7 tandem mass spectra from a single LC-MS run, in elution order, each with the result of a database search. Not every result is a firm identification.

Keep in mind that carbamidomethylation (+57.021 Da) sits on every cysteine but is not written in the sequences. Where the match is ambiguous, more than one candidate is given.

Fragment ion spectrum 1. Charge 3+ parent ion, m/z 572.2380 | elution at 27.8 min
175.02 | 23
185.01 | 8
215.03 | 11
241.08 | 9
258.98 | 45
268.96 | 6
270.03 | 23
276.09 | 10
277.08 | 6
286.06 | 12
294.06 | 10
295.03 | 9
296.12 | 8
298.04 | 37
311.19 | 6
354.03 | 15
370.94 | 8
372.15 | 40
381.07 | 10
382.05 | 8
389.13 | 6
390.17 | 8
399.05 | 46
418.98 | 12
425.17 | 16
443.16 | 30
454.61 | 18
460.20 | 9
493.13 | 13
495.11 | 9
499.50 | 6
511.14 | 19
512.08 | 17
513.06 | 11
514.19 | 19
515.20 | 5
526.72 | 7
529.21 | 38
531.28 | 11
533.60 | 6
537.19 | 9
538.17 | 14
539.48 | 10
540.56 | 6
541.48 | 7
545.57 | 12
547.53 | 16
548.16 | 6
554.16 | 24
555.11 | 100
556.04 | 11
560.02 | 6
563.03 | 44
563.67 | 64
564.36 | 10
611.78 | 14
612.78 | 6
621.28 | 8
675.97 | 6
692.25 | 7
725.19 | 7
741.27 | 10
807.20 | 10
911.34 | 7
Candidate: RHS(+79.97)GDFGADAQGAMSK - 80% or another sequence or form - 20%
Measured neutral mass: 1713.692 Da
Fragment ions: 276.09 -> b2-H2O; 294.06 -> b2; 311.19 -> y6^2; 443.16 -> b3-H2O; 454.61 -> b8^2; 493.13 -> y5; 563.03 -> b11-H3PO4^2; 611.78 -> b11^2; 621.28 -> y6; 675.97 -> b13^2; 741.27 -> b14^2; 807.20 -> y8

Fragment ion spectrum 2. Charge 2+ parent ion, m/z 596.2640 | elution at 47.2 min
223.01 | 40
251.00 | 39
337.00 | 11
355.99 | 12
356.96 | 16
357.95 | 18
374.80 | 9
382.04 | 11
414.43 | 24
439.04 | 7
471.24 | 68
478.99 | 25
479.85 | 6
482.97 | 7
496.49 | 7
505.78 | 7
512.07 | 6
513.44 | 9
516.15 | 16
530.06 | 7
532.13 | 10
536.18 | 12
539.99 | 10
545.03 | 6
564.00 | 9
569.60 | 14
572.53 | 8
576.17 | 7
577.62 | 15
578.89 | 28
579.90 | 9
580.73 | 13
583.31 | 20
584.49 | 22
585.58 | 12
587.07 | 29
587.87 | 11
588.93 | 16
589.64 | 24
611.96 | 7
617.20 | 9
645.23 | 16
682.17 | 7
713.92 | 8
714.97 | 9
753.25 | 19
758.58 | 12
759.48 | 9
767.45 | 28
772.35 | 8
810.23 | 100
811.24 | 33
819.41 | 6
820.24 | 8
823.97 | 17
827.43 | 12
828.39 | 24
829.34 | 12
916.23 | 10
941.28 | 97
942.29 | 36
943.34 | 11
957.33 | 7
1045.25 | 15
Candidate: SYMGGCFLEK - 99%
Monoisotopic mass: 1190.5100 Da | Share of listed intensity explained: 45% | Backbone bonds with an ion: 6 of 9 | Measured neutral mass: 1190.513 Da | Termini: one end was not made by the enzyme
Fragment ions: 223.01 -> a2; 251.00 -> b2; 382.04 -> b3; 439.04 -> b4; 471.24 -> y8^2; 536.18 -> y4; 587.07 -> prec-H2O^2; 753.25 -> y6; 810.23 -> y7; 811.24 -> y7 M+1; 916.23 -> b8; 941.28 -> y8; 942.29 -> y8 M+1; 1045.25 -> b9

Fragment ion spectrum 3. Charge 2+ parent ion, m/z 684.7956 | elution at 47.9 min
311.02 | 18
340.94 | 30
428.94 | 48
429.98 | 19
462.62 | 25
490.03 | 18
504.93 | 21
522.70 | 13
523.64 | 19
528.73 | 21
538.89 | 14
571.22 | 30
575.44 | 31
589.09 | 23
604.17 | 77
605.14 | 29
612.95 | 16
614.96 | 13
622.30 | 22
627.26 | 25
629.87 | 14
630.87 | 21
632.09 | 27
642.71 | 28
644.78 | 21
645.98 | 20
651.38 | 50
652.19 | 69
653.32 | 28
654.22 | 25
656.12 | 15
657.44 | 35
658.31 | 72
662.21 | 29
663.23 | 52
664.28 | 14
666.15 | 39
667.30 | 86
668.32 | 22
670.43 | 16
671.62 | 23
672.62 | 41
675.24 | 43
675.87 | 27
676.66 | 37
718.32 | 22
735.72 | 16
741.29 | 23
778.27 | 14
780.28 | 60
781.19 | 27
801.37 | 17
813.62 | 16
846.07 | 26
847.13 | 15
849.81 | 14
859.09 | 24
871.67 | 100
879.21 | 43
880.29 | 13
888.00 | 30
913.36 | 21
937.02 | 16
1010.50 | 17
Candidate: N(+0.98)NEMVQFNTDR - 70% or NN(+0.98)EMVQFNTDR - 25%
Same sequence; the site is what is uncertain.
Measured neutral mass: 1367.577 Da
Fragment ions (top candidate): 340.94 -> b3-H2O; 490.03 -> b4; 571.22 -> b5-H2O; 589.09 -> b5; 627.26 -> y10^2; 652.19 -> y5; 653.32 -> y5 M+1; 675.87 -> prec-H2O^2; 780.28 -> y6; 781.19 -> y6 M+1; 879.21 -> y7; 880.29 -> y7 M+1; 1010.50 -> y8

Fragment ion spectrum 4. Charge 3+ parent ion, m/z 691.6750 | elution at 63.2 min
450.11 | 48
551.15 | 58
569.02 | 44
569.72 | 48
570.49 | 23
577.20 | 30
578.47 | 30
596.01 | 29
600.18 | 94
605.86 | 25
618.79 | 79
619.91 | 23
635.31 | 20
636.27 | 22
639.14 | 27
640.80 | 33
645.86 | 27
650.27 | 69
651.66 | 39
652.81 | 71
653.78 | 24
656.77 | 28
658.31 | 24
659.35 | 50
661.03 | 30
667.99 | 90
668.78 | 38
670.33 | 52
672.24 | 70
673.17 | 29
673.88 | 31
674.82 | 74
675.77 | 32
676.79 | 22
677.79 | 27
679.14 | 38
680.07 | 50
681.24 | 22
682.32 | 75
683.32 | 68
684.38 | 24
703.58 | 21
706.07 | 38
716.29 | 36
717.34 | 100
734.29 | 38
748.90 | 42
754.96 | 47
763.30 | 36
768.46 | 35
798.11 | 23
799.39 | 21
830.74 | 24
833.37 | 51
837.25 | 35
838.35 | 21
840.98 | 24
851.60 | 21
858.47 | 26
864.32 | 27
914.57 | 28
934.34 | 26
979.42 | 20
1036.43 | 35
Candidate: LVRPLYS(+79.97)VEVMETETAR - 80% or another sequence or form - 20%
Measured neutral mass: 2072.003 Da
Fragment ions: 569.72 -> b9^2 or b10-H3PO4^2; 577.20 -> y5; 618.79 -> b10^2; 635.31 -> b11-H3PO4^2; 659.35 -> prec-H3PO4^3; 748.90 -> b12^2; 799.39 -> b13^2; 837.25 -> y7; 838.35 -> y7 M+1; 864.32 -> b14^2; 914.57 -> b15^2

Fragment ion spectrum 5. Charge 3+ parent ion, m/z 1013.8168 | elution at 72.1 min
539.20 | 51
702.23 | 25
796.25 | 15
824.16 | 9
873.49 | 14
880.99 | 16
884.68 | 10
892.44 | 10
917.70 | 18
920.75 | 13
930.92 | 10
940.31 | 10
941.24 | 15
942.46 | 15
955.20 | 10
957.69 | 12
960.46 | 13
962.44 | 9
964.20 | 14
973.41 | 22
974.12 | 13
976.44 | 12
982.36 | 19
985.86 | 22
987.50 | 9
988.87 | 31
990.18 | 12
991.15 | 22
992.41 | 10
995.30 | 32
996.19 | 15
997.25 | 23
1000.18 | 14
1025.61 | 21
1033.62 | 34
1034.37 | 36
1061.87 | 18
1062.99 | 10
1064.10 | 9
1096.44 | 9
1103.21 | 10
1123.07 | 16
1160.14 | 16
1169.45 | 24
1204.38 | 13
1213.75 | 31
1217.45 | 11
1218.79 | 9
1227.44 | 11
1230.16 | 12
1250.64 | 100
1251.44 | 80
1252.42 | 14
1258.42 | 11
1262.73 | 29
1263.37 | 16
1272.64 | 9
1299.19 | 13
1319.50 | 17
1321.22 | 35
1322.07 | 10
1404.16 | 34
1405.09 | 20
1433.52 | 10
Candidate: SGDAAIVEMVPGKPM(+15.99)CVESFSQYPPLGR picked at isotope +1 - 35% or another sequence or form - 65%
Measured neutral mass: 3038.429 Da (M+1 peak)
Fragment ions: 539.20 -> y5; 702.23 -> y6; 892.44 -> y15^2; 973.41 -> b10; 1033.62 -> y18^2; 1160.14 -> b22-H2O^2; 1250.64 -> b23^2; 1262.73 -> y22^2; 1299.19 -> b24^2; 1404.16 -> b26^2

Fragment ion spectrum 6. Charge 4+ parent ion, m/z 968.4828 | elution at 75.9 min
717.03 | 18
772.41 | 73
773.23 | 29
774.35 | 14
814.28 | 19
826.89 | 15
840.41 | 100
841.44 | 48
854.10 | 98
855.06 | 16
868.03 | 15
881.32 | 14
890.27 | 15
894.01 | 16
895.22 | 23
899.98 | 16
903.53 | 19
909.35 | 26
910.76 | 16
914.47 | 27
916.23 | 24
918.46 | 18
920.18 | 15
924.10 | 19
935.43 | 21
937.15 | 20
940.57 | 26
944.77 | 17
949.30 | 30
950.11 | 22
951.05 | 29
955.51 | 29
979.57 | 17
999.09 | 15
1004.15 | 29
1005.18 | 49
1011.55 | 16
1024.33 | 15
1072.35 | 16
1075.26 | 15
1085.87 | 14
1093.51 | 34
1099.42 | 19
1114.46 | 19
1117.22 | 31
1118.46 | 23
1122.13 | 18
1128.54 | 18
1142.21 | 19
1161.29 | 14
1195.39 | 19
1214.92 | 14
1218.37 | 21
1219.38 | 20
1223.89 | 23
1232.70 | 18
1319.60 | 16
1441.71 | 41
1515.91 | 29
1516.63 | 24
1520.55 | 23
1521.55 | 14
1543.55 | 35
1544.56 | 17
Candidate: AEFASACTPGLHVDLSAAGSEIKPEVSSSMPAAVDVLR picked at isotope +1 - 40% or another sequence or form - 60%
Measured neutral mass: 3869.902 Da (M+1 peak)
Fragment ions: 840.41 -> y8; 841.44 -> y8 M+1; 899.98 -> b18^2 or y17^2; 935.43 -> b9; 1072.35 -> y21^2; 1093.51 -> b22^2; 1128.54 -> y11-NH3; 1232.70 -> y12; 1319.60 -> b26^2; 1515.91 -> b30^2

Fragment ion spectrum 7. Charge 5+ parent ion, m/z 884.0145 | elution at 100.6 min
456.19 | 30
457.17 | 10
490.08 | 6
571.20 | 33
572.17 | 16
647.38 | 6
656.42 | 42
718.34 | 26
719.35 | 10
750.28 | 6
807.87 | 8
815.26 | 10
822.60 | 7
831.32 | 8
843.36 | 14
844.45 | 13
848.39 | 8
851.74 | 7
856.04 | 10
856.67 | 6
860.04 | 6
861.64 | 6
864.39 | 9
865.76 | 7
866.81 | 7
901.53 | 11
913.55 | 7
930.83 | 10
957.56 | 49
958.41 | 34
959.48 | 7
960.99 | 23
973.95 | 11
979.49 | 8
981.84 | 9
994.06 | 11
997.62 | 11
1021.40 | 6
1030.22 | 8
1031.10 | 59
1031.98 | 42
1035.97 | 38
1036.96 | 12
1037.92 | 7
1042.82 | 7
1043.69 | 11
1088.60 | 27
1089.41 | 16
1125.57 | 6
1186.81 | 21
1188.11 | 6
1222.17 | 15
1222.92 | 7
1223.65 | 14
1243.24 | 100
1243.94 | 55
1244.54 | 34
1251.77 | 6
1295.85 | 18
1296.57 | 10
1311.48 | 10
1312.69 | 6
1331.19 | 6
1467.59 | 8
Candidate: LKPESMYETWEDDLDGIHIVAFAEEADPDGYEFLETLK - 85% or another sequence or form - 15%
Monoisotopic mass: 4415.0355 Da | Share of listed intensity explained: 23% | Backbone bonds with an ion: 9 of 37 | Measured neutral mass: 4415.036 Da
Fragment ions: 656.42 -> y11^2; 750.28 -> y6; 815.26 -> b21^3; 831.32 -> b7-H2O; 864.39 -> b22^3; 930.83 -> b24^3; 973.95 -> b25^3; 997.62 -> b26^3; 1035.97 -> b27^3; 1186.81 -> b20^2; 1222.17 -> b21^2; 1244.54 -> y32^3; 1295.85 -> b22^2; 1311.48 -> y11

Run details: Digested with trypsin. MS/MS fragmentation: CID. Fragment tolerance: 0.5 m/z.